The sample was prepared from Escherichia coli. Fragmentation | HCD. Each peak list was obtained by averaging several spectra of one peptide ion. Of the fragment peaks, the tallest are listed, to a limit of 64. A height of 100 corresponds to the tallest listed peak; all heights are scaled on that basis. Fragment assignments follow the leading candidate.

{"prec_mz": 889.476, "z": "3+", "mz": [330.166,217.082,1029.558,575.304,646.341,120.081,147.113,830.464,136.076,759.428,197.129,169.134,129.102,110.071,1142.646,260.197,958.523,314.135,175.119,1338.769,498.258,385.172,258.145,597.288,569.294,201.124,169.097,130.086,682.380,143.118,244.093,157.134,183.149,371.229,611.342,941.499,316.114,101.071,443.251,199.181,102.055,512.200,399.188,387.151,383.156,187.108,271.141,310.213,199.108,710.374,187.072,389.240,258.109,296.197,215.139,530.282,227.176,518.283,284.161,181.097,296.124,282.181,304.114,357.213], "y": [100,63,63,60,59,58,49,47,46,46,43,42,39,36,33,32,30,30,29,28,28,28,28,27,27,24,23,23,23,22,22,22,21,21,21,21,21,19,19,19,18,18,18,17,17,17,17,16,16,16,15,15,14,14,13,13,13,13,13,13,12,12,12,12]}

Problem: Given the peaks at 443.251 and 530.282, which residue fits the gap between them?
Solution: The interval measures 87.031 and matches serine (S), residue mass 87.032.

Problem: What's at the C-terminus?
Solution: Lysine (K)

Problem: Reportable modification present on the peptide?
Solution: No modifications to list.

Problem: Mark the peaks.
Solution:
y1: 147.113
y2: 260.197
y3: 389.240
y4: 518.283
y5: 575.304
y6: 646.341
y7: 759.428
y8: 830.464
y9: 958.523
y10: 1029.558
y11: 1142.646
y13: 1338.769
b2: 217.082
b3: 330.166
b4: 443.251
b5: 530.282
y1-H2O: 129.102
y1-NH3: 130.086
y3-H2O: 371.229
y9-NH3: 941.499
b6-H2O: 611.342
b7-H2O: 682.380
SV-H2O internal: 169.097
PV-CO internal: 169.134
PT-H2O internal: 181.097
GE internal: 187.072
SV internal: 187.108
PV internal: 197.129
PT internal: 199.108
LI-CO internal: 199.181
IS internal: 201.124
LI internal: 227.176
AGE internal: 258.109
SVA internal: 258.145
AQA internal: 271.141
SPV internal: 284.161
PTD-H2O internal: 296.124
TDS internal: 304.114
PVI internal: 310.213
PTD internal: 314.135
GEE internal: 316.114
SVAV internal: 357.213
AGEE internal: 387.151
DSPV internal: 399.188
PTDSPV internal: 597.288
imm Q: 101.071
imm E: 102.055

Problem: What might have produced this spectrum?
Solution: TDLISVAVEPTDSPVIAQALAGEEIK (high, 99%)

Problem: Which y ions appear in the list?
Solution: y1, y2, y3, y4, y5, y6, y7, y8, y9, y10, y11 and y13.

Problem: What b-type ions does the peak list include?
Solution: b2, b3, b4 and b5.

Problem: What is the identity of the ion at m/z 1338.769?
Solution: The peak at m/z 1338.769 is y13: the last 13 residues (PVIAQALAGEEIK), charge 1+.

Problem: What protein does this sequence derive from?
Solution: Cysteine synthase A (cysK, P0ABK5), residues 196 to 221.